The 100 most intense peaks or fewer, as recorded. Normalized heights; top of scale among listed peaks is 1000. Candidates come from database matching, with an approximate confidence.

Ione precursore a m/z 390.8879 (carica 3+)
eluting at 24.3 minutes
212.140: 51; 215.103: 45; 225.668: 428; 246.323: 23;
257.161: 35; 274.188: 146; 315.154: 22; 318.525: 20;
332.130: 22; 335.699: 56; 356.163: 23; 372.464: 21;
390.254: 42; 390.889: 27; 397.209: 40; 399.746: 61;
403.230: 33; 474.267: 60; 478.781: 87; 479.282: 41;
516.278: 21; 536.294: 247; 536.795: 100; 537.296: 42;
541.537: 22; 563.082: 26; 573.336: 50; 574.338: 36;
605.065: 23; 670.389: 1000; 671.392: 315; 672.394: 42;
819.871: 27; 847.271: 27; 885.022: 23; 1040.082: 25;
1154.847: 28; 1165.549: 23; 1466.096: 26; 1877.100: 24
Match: VDGTKPVAEVR, probability 0.99
Modifications: none; Intensity explained: 72%; Cleavages seen: 8 of 10; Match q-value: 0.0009; Order not fixed by the main ion series: G3-T4, V10-R11
Fragment ions: b2 = 215.103 | y2-NH3 = 257.161 | y2 = 274.188 | y6++ = 335.699 | p+++ = 390.889 | int PVAE = 397.209 | y7++ = 399.746 | y3 = 403.230 | y4 = 474.267 | y9++ = 478.781 | y9++ isotope = 479.282 | y10++ = 536.294 | y10++ isotope = 536.795 | y10++ 2nd isotope = 537.296 | y5 = 573.336 | y5 isotope = 574.338 | y6 = 670.389 | y6 isotope = 671.392 | y6 2nd isotope = 672.394

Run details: Protease: trypsin. The measurements used Orbitrap Exploris 480 as the mass spectrometer and HCD for fragmentation.